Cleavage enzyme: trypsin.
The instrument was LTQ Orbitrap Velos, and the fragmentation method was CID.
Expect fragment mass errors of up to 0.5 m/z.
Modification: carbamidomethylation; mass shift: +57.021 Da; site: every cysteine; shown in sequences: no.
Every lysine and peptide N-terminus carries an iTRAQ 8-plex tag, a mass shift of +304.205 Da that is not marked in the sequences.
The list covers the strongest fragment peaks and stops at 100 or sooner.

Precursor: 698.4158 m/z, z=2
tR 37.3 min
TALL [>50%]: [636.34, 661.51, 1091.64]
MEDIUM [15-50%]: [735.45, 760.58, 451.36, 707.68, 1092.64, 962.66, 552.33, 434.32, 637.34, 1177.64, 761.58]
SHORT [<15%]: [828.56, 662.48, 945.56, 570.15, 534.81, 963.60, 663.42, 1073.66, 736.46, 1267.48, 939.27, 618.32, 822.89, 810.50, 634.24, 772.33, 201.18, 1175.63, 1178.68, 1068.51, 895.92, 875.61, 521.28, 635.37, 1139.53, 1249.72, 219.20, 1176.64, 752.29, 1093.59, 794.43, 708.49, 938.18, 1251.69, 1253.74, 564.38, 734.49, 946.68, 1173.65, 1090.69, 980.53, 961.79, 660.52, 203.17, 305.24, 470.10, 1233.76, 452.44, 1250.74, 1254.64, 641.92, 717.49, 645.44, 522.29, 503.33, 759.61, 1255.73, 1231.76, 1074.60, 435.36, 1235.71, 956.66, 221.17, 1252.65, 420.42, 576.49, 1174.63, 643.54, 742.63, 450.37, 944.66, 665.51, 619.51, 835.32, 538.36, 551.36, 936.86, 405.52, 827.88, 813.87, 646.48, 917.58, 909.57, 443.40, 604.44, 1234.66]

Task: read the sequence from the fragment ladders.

The precursor at m/z 698.4158 with charge 2+ has a neutral mass of 1394.817 Da.

Start at 19.018 (water plus a proton) and follow the y series from the C-terminus:
y1 451.36: +432.34 = K(+304.21)
y2 564.38: +113.02 = L/I
y3 661.51: +97.13 = P
y4 760.58: +99.07 = V
y5 875.61: +115.03 = D
y6 962.66: +87.05 = S
From the last y ion up to MH+: 433.16 = E with the terminal +304.21

b ions, from the N-terminus, starting at a proton (1.007):
b1 434.32: +433.31 = E with the terminal +304.21
b2 521.28: +86.96 = S
b3 636.34: +115.06 = D
b4 735.45: +99.11 = V
b6 945.56: +210.11 = a mass that would fit L/I + P
Going from the last b ion to the whole peptide (MH+ minus water): 432.25 = K(+304.21)

Result: ESDVPLK, 1394.823 Da (calculated). The masses do not tell L from I, so that choice is not read from the ladders.

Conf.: 0.99
Marked peaks: 636.34: b(3), 661.51: y(3), 735.45: b(4), 760.58: y(4), 451.36: y(1), 962.66: y(6), 434.32: b(1), 637.34: b(3) M+1, 761.58: y(4) M+1, 662.48: y(3) M+1, 945.56: b(6), 963.60: y(6) M+1, 736.46: b(4) M+1, 618.32: b(3)-H2O, 875.61: y(5), 521.28: b(2), 564.38: y(2), 946.68: b(6) M+1, 452.44: y(1) M+1, 717.49: b(4)-H2O, 503.33: b(2)-H2O, 435.36: b(1) M+1, 643.54: y(3)-H2O, 944.66: y(6)-H2O, 619.51: b(3)-H2O M+1, 917.58: a(6)